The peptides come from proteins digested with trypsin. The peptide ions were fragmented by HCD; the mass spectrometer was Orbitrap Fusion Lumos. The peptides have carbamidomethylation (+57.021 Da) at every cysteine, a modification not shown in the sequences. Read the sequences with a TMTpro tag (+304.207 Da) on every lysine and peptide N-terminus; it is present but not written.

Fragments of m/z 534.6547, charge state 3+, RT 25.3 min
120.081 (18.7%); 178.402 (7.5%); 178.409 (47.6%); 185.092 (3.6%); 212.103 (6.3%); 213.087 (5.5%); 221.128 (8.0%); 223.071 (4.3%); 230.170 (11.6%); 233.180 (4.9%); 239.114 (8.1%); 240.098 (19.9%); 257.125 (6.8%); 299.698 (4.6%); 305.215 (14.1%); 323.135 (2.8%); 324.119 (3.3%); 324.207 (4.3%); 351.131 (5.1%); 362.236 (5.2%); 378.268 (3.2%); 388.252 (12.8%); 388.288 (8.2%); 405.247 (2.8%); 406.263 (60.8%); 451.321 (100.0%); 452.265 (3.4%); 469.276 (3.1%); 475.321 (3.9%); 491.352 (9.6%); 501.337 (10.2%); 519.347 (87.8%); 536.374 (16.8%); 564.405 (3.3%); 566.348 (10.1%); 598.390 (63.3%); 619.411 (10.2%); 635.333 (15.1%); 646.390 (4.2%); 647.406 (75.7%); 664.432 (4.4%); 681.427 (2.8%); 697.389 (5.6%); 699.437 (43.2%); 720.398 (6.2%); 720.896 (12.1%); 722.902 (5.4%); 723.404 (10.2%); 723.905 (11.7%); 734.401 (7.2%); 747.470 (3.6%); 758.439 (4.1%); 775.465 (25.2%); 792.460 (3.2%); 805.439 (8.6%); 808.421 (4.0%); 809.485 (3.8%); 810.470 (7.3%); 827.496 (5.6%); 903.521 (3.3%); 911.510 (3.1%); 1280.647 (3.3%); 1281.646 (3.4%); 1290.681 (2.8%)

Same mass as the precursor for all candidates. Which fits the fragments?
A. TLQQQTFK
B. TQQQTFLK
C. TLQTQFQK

Answer: A (TLQQQTFK). Matched b and y fragment ions: 10 for A, 3 for B and 4 for C.

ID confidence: confident, 99%
Peak identities: 451.321 = y1, 519.347 = b2, 647.406 = b3, 598.390 = y2, 406.263 = b1, 699.437 = y3, 775.465 = b4, 120.081 = immonium F, 305.215 = whole tag, 619.411 = a3, 501.337 = b2-H2O, 491.352 = a2, 810.470 = y4-NH3, 257.125 = internal QQ, 827.496 = y4, 299.698 = y2++, 758.439 = b4-NH3, 809.485 = y4-H2O, 747.470 = a4, 903.521 = b5, 378.268 = a1, 469.276 = y5-H2O++, 405.247 = y4-H2O++, 681.427 = y3-H2O